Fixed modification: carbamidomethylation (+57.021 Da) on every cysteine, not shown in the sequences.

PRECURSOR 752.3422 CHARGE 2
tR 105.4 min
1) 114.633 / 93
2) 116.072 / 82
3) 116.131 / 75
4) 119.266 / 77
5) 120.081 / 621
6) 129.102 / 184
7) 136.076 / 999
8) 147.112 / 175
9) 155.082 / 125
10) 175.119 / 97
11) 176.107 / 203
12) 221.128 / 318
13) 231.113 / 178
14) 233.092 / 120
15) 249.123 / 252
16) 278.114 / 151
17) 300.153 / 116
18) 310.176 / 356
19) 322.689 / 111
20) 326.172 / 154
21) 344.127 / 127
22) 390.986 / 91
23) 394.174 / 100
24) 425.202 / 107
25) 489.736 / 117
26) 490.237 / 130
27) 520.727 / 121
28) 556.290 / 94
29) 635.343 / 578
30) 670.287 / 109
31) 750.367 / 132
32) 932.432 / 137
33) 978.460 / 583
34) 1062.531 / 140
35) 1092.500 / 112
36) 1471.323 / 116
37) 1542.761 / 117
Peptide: FTYNPMDPLDYK
ID confidence: 0.99
Formula: C70H98N14O21S
Mass error: -3.5 ppm
Explained intensity: 73%
Backbone bonds with an ion: 8 of 11
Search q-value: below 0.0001
Species: Mus musculus
Neutral mass: 1502.670 Da
Annotation: 120.081 is imm(F) | 129.102 is y1-H2O | 136.076 is imm(Y) | 147.112 is y1 | 221.128 is a2 | 231.113 is b2-H2O | 249.123 is b2 | 278.114 is internal YN | 310.176 is y2 | 326.172 is internal DPL | 344.127 is internal PMD | 394.174 is b3-H2O | 425.202 is y3 | 489.736 is y8++ | 490.237 is y8++ iso1 | 635.343 is y5 | 750.367 is y6 | 978.460 is y8 | 1092.500 is y9

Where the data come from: This one is from Mus musculus. Recorded for this sample: material: retina; genotype: wild type; health: healthy; time: postnatal day 38; setting: dark rearing to postnatal day 28, then cyclic light rearing for 9 days; sex: male. The protease used was trypsin. MS2 spectra: HCD, acquired on Q Exactive.